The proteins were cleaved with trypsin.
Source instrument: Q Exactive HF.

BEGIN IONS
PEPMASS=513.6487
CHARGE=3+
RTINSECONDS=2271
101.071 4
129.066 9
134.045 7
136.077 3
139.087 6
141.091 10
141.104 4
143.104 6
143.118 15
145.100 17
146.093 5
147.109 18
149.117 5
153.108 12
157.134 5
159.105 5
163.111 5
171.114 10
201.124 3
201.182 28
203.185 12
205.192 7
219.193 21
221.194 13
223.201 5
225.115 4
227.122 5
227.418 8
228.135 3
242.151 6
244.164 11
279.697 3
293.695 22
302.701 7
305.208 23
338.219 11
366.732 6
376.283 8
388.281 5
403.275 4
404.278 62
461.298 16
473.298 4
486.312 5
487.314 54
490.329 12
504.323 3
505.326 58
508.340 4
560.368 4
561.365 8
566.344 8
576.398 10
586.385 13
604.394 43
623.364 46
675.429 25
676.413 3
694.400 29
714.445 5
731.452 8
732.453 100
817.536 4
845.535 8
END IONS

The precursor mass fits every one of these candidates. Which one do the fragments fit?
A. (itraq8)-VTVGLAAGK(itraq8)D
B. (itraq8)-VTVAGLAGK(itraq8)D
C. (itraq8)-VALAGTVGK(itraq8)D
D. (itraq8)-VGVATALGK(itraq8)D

Select B ((itraq8)-VTVAGLAGK(itraq8)D).

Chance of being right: 99%
Annotated peaks: {"732.453": "b5", "404.278": "b1", "505.326": "b2", "487.314": "b2-18", "623.364": "y3", "604.394": "b3", "694.400": "y4", "675.429": "b4", "586.385": "b3-18", "490.329": "internal-GK(itraq8)", "576.398": "a3", "129.066": "internal-AG", "376.283": "a1", "566.344": "y2", "561.365": "internal-AGK(itraq8)", "845.535": "b6", "134.045": "y1", "242.151": "internal-AGL", "714.445": "b5-18", "101.071": "internal-AG-28", "817.536": "a6", "228.135": "internal-VAG", "201.124": "internal-TV"}